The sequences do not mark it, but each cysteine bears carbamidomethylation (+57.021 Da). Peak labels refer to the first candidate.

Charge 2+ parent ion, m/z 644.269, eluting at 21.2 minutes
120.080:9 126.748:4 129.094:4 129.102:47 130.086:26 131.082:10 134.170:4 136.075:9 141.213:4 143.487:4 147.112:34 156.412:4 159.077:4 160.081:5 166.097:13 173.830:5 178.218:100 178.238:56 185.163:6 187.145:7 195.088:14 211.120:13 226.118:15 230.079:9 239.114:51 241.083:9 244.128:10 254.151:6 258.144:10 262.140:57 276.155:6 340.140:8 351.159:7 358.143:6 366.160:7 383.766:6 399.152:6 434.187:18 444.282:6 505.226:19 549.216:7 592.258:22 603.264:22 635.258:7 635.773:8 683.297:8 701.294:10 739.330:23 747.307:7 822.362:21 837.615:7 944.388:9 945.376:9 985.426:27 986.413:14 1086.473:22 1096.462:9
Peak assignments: {"y1": 147.112, "y2": 262.140, "y4": 434.187, "y5": 505.226, "y6": 592.258, "y7": 739.330, "b2": 239.114, "b4": 549.216, "y1-H2O": 129.102, "y1-NH3": 130.086, "y2-H2O": 244.128, "y8-CH4SO": 822.362, "y9-CH4SO": 985.426, "y10-CH4SO": 1086.473, "a2": 211.120, "prec-H2O^2": 635.258, "imm F": 120.080, "imm Y": 136.075}
Suggested sequence: HTYM[Oxidation]FSAGDDK
Posterior probability: 99%
Formula: C55H78N14O20S; Theoretical neutral mass: 1286.5238 Da; Intensity explained: 48%; Cleavages seen: 7 of 10; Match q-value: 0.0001; Measured neutral mass: 1286.523 Da; Stretches of unproven order: H1-T2, Y3-M4, G8-D9

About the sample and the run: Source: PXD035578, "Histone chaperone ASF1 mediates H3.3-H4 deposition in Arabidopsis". The biological material was derived from Arabidopsis thaliana. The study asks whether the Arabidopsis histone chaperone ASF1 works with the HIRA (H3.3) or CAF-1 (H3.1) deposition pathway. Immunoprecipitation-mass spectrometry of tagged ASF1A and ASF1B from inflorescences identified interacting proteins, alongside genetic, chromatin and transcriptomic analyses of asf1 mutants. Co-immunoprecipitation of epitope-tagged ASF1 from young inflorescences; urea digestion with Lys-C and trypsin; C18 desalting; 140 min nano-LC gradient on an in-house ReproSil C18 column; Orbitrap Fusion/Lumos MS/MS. Conditions of this sample: strain: Col-0; method: IP-MS, 140 min gradient, Orbitrap. The proteins were cleaved with trypsin. The fragments were produced by HCD.